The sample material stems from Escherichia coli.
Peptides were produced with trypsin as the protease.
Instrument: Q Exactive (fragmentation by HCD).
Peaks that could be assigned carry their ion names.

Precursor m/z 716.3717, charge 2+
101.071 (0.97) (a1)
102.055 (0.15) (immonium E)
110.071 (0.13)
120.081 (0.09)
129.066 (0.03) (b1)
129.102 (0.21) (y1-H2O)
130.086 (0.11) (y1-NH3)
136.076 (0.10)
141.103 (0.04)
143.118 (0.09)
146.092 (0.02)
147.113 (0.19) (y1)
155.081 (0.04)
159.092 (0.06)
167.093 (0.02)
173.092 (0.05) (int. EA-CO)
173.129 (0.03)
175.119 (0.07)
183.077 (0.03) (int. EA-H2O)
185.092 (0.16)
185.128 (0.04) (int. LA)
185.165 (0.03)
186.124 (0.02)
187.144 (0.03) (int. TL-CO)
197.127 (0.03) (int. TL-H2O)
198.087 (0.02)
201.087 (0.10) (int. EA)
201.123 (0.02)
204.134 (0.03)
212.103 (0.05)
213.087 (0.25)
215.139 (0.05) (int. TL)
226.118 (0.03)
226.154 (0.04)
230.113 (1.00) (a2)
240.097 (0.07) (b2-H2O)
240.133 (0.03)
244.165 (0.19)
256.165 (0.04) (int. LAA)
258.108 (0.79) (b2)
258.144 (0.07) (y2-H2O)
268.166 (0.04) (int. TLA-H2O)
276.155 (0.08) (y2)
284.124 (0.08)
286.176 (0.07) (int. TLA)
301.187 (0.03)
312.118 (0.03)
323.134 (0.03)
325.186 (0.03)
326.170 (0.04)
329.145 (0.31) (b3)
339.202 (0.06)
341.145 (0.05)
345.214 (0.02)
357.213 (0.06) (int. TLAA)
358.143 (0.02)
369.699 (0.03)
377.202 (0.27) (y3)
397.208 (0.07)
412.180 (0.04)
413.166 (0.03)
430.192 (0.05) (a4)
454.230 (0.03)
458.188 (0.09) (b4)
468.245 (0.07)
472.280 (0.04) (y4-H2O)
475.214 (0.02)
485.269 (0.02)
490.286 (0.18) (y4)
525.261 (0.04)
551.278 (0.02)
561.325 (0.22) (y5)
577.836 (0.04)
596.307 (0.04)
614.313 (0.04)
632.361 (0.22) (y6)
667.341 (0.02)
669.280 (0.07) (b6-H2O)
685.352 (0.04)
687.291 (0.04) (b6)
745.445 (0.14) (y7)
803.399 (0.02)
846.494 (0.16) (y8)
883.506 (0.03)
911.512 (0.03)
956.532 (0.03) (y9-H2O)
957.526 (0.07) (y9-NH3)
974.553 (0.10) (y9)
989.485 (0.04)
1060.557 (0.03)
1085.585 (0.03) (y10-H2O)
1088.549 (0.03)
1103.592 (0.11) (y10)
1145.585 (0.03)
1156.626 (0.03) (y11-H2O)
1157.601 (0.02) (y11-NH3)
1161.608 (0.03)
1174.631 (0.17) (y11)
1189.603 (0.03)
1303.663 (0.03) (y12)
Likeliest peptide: (+57.02)-AEAEQTLAALTEK 75%; alternatively AE(+57.02)AEQTLAALTEK 5%
Positional isomers that this scan does not fully resolve.
Measured neutral mass: 1430.729 Da